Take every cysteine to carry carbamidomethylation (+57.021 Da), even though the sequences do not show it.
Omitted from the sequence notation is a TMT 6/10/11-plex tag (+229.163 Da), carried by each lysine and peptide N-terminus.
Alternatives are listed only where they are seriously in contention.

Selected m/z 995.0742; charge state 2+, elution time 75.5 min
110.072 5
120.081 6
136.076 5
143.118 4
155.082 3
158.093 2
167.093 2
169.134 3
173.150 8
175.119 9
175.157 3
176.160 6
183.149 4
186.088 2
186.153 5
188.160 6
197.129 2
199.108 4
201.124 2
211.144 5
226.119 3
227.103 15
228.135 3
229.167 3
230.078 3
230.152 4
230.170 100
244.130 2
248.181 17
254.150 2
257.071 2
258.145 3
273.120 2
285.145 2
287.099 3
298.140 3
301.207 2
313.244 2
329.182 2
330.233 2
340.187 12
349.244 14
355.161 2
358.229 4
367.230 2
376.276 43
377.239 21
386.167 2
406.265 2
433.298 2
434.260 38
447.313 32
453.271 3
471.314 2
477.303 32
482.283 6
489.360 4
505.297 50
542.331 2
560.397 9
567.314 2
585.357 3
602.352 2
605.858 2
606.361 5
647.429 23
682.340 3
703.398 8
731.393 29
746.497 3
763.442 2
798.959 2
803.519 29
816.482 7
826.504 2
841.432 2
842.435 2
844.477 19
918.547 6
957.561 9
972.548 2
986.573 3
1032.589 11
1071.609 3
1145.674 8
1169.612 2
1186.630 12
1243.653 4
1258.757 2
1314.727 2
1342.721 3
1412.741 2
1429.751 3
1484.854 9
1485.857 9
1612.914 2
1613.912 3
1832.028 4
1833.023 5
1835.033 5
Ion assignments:
376.28  y1 +K
447.31  y2 +A
560.40  y3 +I
647.43  y4 +S
746.50  y5 +V
803.52  y6 +G
918.55  y7 +D
1032.59  y8 +N
1145.67  y9 +I
1258.76  y10 +I
1484.85  y12 +PE
1612.91  y14 +GA
377.24  b1 +F
434.26  b2 +G
505.30  b3 +A
602.35  b4 +P
731.39  b5 +E
844.48  b6 +I
957.56  b7 +I
1071.61  b8 +N
1186.63  b9 +D
1243.65  b10 +G
1342.72  b11 +V
1429.75  b12 +S
1169.61  b9-17
349.24  a1
406.27  a2
477.30  a3
703.40  a5
816.48  a6
1314.73  a11
199.11  internal-PE-28
201.12  internal-SI
226.12  internal-GAP
227.10  internal-PE
228.14  internal-IN
230.08  internal-ND
244.13  internal-GVS
287.10  internal-NDG
298.14  internal-APE
340.19  internal-PEI
355.16  internal-GAPE
386.17  internal-NDGV
453.27  internal-PEII
567.31  internal-PEIIN
682.34  internal-PEIIND
120.08  imm F
230.17  cleaved tag
1485.86  y12 iso1
1613.91  y14 iso1
Candidates, best first: {"FGAPEIINDGVSIAK": "99%"}
Modifications: only the fixed ones | Formula: C85[13C]8H151N19[15N]2O26 | Monoisotopic mass: 1988.1348 Da | Explained intensity: 78% | Bonds covered: 14 of 14 | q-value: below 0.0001 | Order not fixed by the main ion series: none

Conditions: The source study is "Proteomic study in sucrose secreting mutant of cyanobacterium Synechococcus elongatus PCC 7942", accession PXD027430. Organism of origin: Synechococcus elongatus PCC 7942 = FACHB-805. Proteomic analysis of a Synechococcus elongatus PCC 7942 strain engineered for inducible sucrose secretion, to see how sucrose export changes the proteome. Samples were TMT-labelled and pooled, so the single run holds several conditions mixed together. Conditions of this sample: strain: PCC 7942. Digest: trypsin. Spectra were acquired on Q Exactive HF.